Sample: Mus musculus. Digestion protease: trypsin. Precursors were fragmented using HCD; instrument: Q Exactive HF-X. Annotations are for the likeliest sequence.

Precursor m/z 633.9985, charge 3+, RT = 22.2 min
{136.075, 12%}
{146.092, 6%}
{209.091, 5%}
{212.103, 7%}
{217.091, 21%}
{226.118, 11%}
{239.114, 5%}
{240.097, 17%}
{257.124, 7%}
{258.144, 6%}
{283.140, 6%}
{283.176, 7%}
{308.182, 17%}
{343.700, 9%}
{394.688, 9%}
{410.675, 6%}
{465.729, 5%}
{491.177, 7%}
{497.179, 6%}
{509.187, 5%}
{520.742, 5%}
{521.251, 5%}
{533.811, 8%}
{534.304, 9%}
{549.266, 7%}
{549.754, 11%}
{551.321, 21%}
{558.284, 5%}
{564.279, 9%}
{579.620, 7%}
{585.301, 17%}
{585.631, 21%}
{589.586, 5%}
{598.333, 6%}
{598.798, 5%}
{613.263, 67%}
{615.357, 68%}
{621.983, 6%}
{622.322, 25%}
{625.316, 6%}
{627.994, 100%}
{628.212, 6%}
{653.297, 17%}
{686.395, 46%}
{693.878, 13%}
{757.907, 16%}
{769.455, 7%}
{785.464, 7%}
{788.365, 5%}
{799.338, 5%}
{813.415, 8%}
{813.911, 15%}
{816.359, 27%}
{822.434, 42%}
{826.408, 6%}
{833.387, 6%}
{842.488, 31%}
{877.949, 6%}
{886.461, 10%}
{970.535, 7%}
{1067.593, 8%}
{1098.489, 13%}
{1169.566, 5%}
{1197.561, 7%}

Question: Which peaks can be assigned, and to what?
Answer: 136.08 (imm Y) | 226.12 (PQ internal) | 239.11 (b2-H2O) | 240.10 (b2-NH3) | 257.12 (b2) | 283.14 (PQG internal) | 308.18 (y5²⁺) | 343.70 (y6²⁺) | 465.73 (b7²⁺) | 520.74 (b8-H2O²⁺) | 534.30 (y10²⁺) | 549.27 (b9-H2O²⁺) | 549.75 (b9-NH3²⁺) | 598.33 (y5-NH3) | 598.80 (b10-H2O²⁺) | 615.36 (y5) | 627.99 (p-H2O³⁺) | 653.30 (b5-NH3) | 686.40 (y6) | 693.88 (y12²⁺) | 757.91 (y13²⁺) | 785.46 (y7) | 813.91 (y14-NH3²⁺) | 816.36 (b6-NH3) | 822.43 (y14²⁺) | 833.39 (b6) | 842.49 (y8) | 877.95 (y15-NH3²⁺) | 886.46 (y15²⁺) | 970.54 (y9) | 1067.59 (y10) | 1098.49 (b9-NH3) | 1197.56 (b10-NH3)

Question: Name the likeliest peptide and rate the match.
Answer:
1. QQEQRYPQGVAPQRSK 99%